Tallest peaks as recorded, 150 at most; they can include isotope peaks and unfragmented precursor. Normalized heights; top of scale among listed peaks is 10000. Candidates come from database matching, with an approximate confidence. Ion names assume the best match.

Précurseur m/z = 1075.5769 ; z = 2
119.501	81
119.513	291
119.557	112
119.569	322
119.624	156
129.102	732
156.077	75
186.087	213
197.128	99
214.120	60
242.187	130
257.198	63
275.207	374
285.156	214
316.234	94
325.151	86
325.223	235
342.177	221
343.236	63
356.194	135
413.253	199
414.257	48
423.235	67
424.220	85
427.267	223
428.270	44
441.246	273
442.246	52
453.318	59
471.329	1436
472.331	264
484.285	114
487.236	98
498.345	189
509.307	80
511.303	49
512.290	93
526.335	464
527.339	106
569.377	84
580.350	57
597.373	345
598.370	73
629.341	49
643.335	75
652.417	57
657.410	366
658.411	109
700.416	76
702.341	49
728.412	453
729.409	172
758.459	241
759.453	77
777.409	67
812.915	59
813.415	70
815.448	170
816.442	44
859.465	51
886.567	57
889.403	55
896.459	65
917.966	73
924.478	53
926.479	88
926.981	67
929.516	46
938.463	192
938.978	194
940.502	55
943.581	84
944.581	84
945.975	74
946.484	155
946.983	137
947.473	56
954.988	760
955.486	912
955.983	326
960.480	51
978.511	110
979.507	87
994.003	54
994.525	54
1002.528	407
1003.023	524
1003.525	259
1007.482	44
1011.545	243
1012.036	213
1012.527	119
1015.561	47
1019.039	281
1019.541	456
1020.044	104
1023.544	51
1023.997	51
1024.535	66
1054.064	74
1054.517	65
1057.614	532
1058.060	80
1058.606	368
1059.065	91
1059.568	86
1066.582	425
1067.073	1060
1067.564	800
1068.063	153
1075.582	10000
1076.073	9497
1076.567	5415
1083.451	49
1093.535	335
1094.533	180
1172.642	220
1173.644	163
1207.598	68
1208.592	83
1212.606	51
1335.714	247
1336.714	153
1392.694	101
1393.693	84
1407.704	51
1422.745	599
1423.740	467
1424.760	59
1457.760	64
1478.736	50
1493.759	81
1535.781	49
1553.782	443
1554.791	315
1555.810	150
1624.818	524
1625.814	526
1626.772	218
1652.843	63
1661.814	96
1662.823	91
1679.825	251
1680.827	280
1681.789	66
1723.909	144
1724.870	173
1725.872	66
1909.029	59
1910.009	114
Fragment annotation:
- 275.207: y2 +KK
- 471.329: y4 +PV
- 657.410: y5 +W
- 758.459: y6 +T
- 886.567: y7 +K
- 943.581: y8 +G
- 1057.614: y9 +N
- 1172.642: y10 +D
- 1335.714: y11 +Y
- 1422.745: y12 +S
- 1553.782: y13 +M
- 1624.818: y14 +A
- 812.915: y14(2+)
- 1723.909: y15 +V
- 926.479: y16(2+) +Q
- 954.988: y17(2+) +G
- 1019.039: y18(2+) +K
- 242.187: b2 +IK
- 427.267: b4 +GQ
- 526.335: b5 +V
- 597.373: b6 +A
- 728.412: b7 +M
- 815.448: b8 +S
- 978.511: b9 +Y
- 1093.535: b10 +D
- 1207.598: b11 +N
- 1392.694: b13 +GK
- 1493.759: b14 +T
- 1679.825: b15 +W
- 938.463: b17(2+) +PV
- 1002.528: b18(2+) +K
- 129.102: y1-H2O
- 257.198: y2-H2O
- 453.318: y4-H2O
- 1535.781: y13-H2O
- 917.966: y16-NH3(2+)
- 945.975: y17-H2O(2+)
- 946.484: y17-NH3(2+)
- 509.307: b5-NH3
- 580.350: b6-NH3
- 1661.814: b15-H2O
- 994.003: b18-NH3(2+)
- 498.345: a5
- 569.377: a6
- 700.416: a7
- 1066.582: p-H2O(2+)
- 1067.073: p-NH3(2+)
- 1075.582: p(2+)
- 186.087: int GQ
- 197.128: int PV
- 285.156: int GQV
- 325.223: int PVK
- 356.194: int GQVA
- 413.253: int KGQV
- 511.303: int WPVK
- 414.257: int KGQV M+1
- 428.270: b4 M+1
- 472.331: y4 M+1
- 527.339: b5 M+1
- 598.370: b6 M+1
- 658.411: y5 M+1
- 729.409: b7 M+1
- 813.415: y14(2+) M+1
- 926.981: y16(2+) M+1
- 944.581: y8 M+1
- 946.983: y17-NH3(2+) M+1
- 955.486: y17(2+) M+1
- 955.983: y17(2+) M+2
- 979.507: b9 M+1
- 1003.023: b18(2+) M+1
- 1003.525: b18(2+) M+2
- 1019.541: y18(2+) M+1
- 1020.044: y18(2+) M+2
- 1094.533: b10 M+1
- 1173.644: y10 M+1
- 1208.592: b11 M+1
- 1336.714: y11 M+1
- 1393.693: b13 M+1
- 1423.740: y12 M+1
- 1554.791: y13 M+1
- 1625.814: y14 M+1
- 1662.823: b15-H2O M+1
- 1680.827: b15 M+1
Peptide call: IKGQVAMSYDNGKTWPVKK
Confidence: 0.99
Modifications: none; Molecular formula: C97H156N26O27S; Mass error: +1.8 ppm; Bond coverage: 17 of 18; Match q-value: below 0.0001; Residues the ladder does not order: P16-V17

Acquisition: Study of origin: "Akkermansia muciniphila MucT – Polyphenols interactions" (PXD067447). The sample originates from Akkermansia muciniphila ATCC BAA-835. Proteins were subjected to digestion with trypsin. Instrument = Orbitrap Exploris 480; fragmentation = HCD.